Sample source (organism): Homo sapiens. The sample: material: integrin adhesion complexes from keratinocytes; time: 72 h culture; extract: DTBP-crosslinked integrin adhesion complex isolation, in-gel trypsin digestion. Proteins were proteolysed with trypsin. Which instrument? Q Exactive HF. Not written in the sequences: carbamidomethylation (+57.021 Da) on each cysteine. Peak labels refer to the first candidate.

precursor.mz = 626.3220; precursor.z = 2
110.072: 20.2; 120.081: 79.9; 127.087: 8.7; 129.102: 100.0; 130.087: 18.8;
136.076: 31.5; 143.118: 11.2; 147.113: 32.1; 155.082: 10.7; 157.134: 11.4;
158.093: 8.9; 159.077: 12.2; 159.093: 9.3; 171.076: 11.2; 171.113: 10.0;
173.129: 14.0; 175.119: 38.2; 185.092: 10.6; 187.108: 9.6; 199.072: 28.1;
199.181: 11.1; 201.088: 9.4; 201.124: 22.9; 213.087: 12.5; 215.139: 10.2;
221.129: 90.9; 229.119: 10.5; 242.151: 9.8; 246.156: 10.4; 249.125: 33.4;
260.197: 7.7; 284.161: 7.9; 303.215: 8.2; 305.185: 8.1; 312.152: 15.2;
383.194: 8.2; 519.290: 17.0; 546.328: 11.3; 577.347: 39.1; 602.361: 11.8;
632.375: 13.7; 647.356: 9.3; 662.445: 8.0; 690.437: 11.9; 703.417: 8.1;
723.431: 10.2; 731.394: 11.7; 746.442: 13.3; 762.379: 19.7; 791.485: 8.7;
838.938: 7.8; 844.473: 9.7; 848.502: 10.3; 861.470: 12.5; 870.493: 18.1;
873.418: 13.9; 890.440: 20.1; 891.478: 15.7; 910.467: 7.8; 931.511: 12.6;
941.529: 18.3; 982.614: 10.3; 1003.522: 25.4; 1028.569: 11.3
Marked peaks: {"F immonium": 120.08, "y1-H2O": 129.10, "y1-NH3": 130.09, "y1": 147.11, "W immonium": 159.09, "a2": 221.13, "b2": 249.13, "y2": 260.20, "y5": 647.36, "y6": 762.38, "y7-NH3": 873.42, "y7": 890.44, "y8": 1003.52}
Candidate: TFLQDNSWIK (very high)
Molecular formula: C58H86N14O17 | Share of listed intensity explained: 40% | Backbone bonds with an ion: 6 of 9 | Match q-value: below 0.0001 | From protein: Sciellin (SCEL, O95171) | Organism: Homo sapiens | Observed mass: 1250.629 Da | Order not shown by the fragments: T1-F2, N6-W8